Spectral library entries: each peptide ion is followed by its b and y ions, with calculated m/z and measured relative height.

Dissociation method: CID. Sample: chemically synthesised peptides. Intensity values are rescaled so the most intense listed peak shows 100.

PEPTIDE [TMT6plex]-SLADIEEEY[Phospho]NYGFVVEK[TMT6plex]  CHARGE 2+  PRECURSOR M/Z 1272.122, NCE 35
376.276 15 y1
430.286 10 b2
501.323 14 b3
505.318 23 y2
604.387 30 y3
616.350 100 b4
703.455 20 y4
729.434 28 b5
778.865 2 y10^2
843.387 3 y11^2
850.524 14 y5
858.477 45 b6
907.545 43 y6
964.450 1 y13^2
987.520 34 b7
1057.482 3 y15^2
1070.608 25 y7
1114.024 5 y16^2
1116.562 31 b8
1184.651 27 y8
1359.592 17 b9
1427.681 21 y9
1473.635 15 b10
1556.724 11 y10
1636.698 24 b11
1685.766 3 y11
1693.720 10 b12
1814.809 6 y12
1840.788 12 b13
1927.893 41 y13
1939.856 17 b14

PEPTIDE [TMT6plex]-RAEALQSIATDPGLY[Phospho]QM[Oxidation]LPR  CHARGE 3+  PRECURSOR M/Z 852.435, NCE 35
272.172 1 y2
449.769 2 b6^2
493.285 5 b7^2
549.827 6 b8^2
585.346 19 b9^2
586.351 12 b3
635.869 4 b10^2
643.286 2 y10^2
660.350 1 y5
693.383 100 b11^2
741.909 1 b12^2
770.472 3 b5
826.962 5 b14^2
898.531 1 b6
903.379 3 y6
985.563 1 b7
1016.464 1 y7
1073.485 3 y8
1098.647 2 b8
1142.566 3 b18^2
1169.684 2 b9
1170.538 33 y9
1270.732 1 b10
1285.565 1 y10
1385.759 6 b11
1386.612 5 y11
1457.649 1 y12

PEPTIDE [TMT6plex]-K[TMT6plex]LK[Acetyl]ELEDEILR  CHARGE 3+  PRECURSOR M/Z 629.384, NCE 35
288.203 1 y2
294.218 3 b1^2
350.760 4 b2^2
401.287 8 y3
435.812 14 b3^2
500.334 30 b4^2
530.330 36 y4
556.876 16 b5^2
587.428 3 b1
621.397 12 b6^2
645.357 7 y5
678.911 100 b7^2
700.512 1 b2
743.432 83 b8^2
774.399 5 y6
799.974 30 b9^2
856.516 12 b10^2
870.618 1 b3
887.483 9 y7
999.660 2 b4
1016.526 7 y8
1186.631 3 y9
1299.715 3 y10

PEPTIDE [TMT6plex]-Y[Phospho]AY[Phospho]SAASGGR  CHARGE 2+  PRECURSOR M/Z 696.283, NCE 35
232.140 12 y2
289.162 22 y3
303.154 1 y7^2
376.194 100 y4
424.669 3 y8^2
447.231 29 y5
460.187 7 y9^2
473.200 33 b1
518.268 32 y6
544.237 21 b2
605.300 36 y7
787.267 30 b3
848.330 21 y8
874.299 14 b4
919.367 32 y9
945.336 34 b5
1016.373 70 b6
1103.405 7 b7
1160.426 9 b8
1217.448 34 b9

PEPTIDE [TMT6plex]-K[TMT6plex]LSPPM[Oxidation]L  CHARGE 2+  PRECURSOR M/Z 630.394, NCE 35
279.137 2 y2
376.190 18 y3
442.802 6 b4^2
473.243 74 y4
491.328 4 b5^2
560.275 8 y5
564.846 37 b6^2
587.428 21 b1
673.359 2 y6
700.512 19 b2
787.544 100 b3
884.597 2 b4

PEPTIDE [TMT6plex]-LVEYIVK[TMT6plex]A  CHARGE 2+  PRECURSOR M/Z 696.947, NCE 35
343.254 35 b1
442.323 27 b2
447.313 27 y2
546.381 33 y3
571.365 43 b3
652.423 100 b7^2
659.465 23 y4
734.429 28 b4
822.529 39 y5
847.513 30 b5
946.581 21 b6
951.571 39 y6
1050.640 40 y7

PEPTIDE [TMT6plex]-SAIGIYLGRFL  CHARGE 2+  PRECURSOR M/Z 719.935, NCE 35
279.170 5 y2
317.202 16 b1
388.239 35 b2
435.271 2 y3
492.293 11 y4
501.323 31 b3
558.345 30 b4
561.837 2 y10^2
580.853 100 b9^2
605.377 10 y5
654.387 24 b10^2
671.429 47 b5
768.440 23 y6
834.492 40 b6
881.524 10 y7
938.546 55 y8
947.576 22 b7
1004.598 12 b8
1051.630 20 y9
1122.667 19 y10

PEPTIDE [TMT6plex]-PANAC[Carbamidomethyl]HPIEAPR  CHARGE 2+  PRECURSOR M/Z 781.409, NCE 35
343.209 50 y3
440.718 25 b6^2
512.303 50 b3
583.340 50 b4
610.308 50 b9^2
645.827 75 b10^2
682.388 100 y6
694.353 50 b11^2
743.371 75 b5
819.447 50 y7
880.430 100 b6
979.478 50 y8
1050.515 50 y9
1164.558 50 y10
1219.609 75 b9
1290.646 50 b10
1387.699 25 b11

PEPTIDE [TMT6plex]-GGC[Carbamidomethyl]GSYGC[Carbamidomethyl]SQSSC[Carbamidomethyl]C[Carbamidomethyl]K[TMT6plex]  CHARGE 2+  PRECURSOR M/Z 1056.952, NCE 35
344.213 5 b2
376.276 15 y1
504.244 15 b3
536.306 23 y2
561.265 15 b4
623.265 1 y8^2
648.297 35 b5
696.337 33 y3
733.307 1 y10^2
776.823 1 y11^2
783.369 80 y4
811.361 45 b6
868.382 27 b7
870.401 77 y5
885.349 4 y13^2
913.860 4 y14^2
998.460 27 y6
1028.413 36 b8
1085.492 53 y7
1115.445 22 b9
1243.503 55 b10
1245.522 26 y8
1302.544 100 y9
1330.535 29 b11
1417.567 18 b12
1465.607 37 y10
1552.639 16 y11
1577.598 15 b13
1609.661 21 y12
1737.629 13 b14
1769.691 8 y13
1826.713 11 y14

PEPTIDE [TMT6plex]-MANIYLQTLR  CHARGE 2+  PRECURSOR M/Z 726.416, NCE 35
288.203 7 y2
315.700 7 y5^2
361.211 46 b1
432.248 32 b2
517.309 14 y4
546.291 61 b3
630.393 32 y5
659.375 93 b4
793.457 54 y6
822.438 96 b5
906.541 29 y7
935.522 68 b6
1020.584 64 y8
1063.581 50 b7
1091.621 100 y9
1164.628 25 b8
1277.713 21 b9

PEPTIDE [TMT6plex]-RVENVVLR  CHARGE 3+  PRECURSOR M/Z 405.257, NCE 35
175.119 33 y1
193.639 12 b1^2
243.174 4 b2^2
243.674 2 y4^2
288.203 41 y2
300.695 1 y5^2
307.695 40 b3^2
364.716 29 b4^2
365.216 9 y6^2
386.271 5 b1
387.271 62 y3
414.250 41 b5^2
414.751 14 y7^2
463.785 100 b6^2
486.340 26 y4
520.327 58 b7^2
600.383 27 y5
614.382 1 b3
728.425 2 b4
729.425 4 y6
827.494 6 b5
828.494 6 y7
926.562 7 b6

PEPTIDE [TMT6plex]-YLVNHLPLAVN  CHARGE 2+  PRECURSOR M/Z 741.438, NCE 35
382.227 2 y7^2
393.234 1 b1
428.748 18 b5^2
485.290 31 b6^2
506.318 2 b2
513.303 35 y5
533.816 5 b7^2
590.358 29 b8^2
605.386 4 b3
625.877 2 b9^2
626.387 83 y6
675.411 100 b10^2
719.429 9 b4
763.446 1 y7
856.488 23 b5
877.489 1 y8
969.572 92 b6